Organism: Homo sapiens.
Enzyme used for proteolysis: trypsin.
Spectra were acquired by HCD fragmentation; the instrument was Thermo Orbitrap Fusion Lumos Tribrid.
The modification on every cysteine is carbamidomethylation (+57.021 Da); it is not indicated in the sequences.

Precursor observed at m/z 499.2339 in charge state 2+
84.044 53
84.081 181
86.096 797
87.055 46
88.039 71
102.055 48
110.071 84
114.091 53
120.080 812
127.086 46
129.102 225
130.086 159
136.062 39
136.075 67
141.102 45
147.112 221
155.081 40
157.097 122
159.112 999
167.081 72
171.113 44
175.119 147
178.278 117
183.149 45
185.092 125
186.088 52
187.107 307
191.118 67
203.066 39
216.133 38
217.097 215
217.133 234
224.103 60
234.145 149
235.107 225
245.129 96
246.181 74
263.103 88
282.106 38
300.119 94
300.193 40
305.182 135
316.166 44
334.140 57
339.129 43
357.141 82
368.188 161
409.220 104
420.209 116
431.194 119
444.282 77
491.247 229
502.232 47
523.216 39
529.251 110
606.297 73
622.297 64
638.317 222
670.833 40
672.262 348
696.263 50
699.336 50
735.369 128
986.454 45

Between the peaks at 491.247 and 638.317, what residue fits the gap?
The gap amounts to 147.070; the matching residue is phenylalanine (F) at residue mass 147.068.

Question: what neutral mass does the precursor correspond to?
Computed: 996.453 Da. Method: (m/z − 1.00728) × 2.

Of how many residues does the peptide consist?
Number of residues: 9.

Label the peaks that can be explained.
147.112 → y1
234.145 → y2
305.182 → y3
420.209 → y4
491.247 → y5
638.317 → y6
735.369 → y7
368.188 → y7++
263.103 → b2
129.102 → y1-H2O
130.086 → y1-NH3
216.133 → y2-H2O
235.107 → a2
316.166 → internal PFA
334.140 → internal FAD
431.194 → internal DPFA
502.232 → internal PFADA
84.081 → Imm-K-NH3
88.039 → Imm-D
120.080 → Imm-F

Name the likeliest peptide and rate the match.
FDPFADASK [99%]

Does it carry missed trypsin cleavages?
No, none.

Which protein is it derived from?
Eukaryotic translation initiation factor 1 (EIF1, P41567), residues 10 to 18.

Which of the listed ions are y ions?
y1, y2, y3, y4, y5, y6 and y7.

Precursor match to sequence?
Expected m/z 499.2349; deviation -2.0 ppm.